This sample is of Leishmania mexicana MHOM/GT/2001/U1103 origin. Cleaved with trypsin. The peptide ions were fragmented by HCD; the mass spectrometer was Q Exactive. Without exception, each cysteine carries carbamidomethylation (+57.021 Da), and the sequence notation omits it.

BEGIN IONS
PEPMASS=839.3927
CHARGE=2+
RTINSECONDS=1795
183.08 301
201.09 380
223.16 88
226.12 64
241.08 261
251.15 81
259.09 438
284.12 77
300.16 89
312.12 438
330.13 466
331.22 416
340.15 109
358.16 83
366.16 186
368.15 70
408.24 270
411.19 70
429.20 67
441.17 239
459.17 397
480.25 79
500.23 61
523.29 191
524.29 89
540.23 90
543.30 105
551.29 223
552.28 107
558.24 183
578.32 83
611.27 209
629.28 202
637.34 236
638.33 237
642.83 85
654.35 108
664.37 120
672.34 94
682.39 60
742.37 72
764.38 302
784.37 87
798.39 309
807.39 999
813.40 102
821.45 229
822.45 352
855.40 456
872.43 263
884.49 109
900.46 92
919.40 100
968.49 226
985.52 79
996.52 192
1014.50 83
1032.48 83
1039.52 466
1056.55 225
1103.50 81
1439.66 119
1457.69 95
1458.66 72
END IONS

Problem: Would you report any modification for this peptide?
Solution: Yes, it carries oxidation on M11.

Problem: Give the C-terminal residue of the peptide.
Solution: R = arginine.

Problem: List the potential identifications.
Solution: EAEEVALAEEM(+15.99)ERR
Assignment confidence: 99%

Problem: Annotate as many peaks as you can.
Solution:
331.22: y2
201.09: b2
330.13: b3
459.17: b4
558.24: b5
629.28: b6
742.37: b7
813.40: b8
543.30: y4-CH4SO
672.34: y5-CH4SO
872.43: y7-CH4SO
919.40: y7-NH3
1032.48: y8-NH3
1056.55: y9-CH4SO
1103.50: y9-NH3
183.08: b2-H2O
312.12: b3-H2O
441.17: b4-H2O
540.23: b5-H2O
611.27: b6-H2O
807.39: precursor-CH4SO²⁺
300.16: int EVA
340.15: int EEV-H2O
358.16: int EEV
429.20: int AEEV

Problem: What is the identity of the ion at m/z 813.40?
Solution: The ion observed at m/z 813.40 is b8. It represents the first 8 residues (EAEEVALA), charge 1+.